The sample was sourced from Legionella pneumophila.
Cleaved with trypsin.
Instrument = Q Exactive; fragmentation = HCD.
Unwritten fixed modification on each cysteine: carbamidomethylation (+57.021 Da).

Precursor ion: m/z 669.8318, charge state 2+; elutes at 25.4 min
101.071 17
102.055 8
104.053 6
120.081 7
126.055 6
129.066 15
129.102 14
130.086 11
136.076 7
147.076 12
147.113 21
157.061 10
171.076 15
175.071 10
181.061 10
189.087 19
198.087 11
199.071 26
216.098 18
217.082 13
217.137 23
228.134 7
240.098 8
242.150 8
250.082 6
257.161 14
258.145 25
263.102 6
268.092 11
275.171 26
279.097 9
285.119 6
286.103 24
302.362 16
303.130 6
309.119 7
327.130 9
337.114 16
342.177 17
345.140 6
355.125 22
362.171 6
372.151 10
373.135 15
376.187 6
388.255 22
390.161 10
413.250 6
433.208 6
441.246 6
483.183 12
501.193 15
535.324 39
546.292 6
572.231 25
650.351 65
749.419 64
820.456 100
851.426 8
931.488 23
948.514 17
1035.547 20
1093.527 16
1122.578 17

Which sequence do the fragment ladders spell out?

The precursor ion (m/z 669.8318, charge 2+) has a neutral mass of 1337.649 Da.

For the y series, read from the C-terminus and start from water plus a proton (19.018):
y1 147.113: +128.095 = K
y2 275.171: +128.058 = Q
y3 388.255: +113.084 = L/I
y4 535.324: +147.069 = F
y5 650.351: +115.027 = D
y6 749.419: +99.068 = V
y7 820.456: +71.037 = A
y8 948.514: +128.058 = Q
y9 1035.547: +87.033 = S
y10 1122.578: +87.031 = S
Whole peptide (MH+) minus the last y ion: 216.08 = a mass that would fit D + T, or E + S

Together the steps give [gap 216.08]SSQAVDFLQK, with each open stretch written as its mass. L is written for L/I.

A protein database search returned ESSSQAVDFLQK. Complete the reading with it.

216.08 Da is ES, whose residues add up to 216.075.
Whole peptide: calculated 1337.646 Da, measured 1337.649.

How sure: 99%
Fragment annotation: y1 at 147.113; y2 at 275.171; y3 at 388.255; y4 at 535.324; y5 at 650.351; y6 at 749.419; y7 at 820.456; y8 at 948.514; y9 at 1035.547; y10 at 1122.578; b2 at 217.082; y1-H2O at 129.102; y1-NH3 at 130.086; y2-H2O at 257.161; y2-NH3 at 258.145; y8-NH3 at 931.488; b2-H2O at 199.071; b3-H2O at 286.103; b4-H2O at 373.135; b5-H2O at 501.193; b6-H2O at 572.231; a1 at 102.055; a2 at 189.087; int(SS-CO) at 147.076; int(SS-H2O) at 157.061; int(SS) at 175.071; int(SQ-H2O) at 198.087; int(SQ) at 216.098; int(LQ) at 242.150; int(DF) at 263.102; int(SSQ-H2O) at 285.119; int(SSQ) at 303.130; int(VDF) at 362.171; int(DFL) at 376.187; int(SSSQ) at 390.161; int(AVDF) at 433.208; Q immonium at 101.071; F immonium at 120.081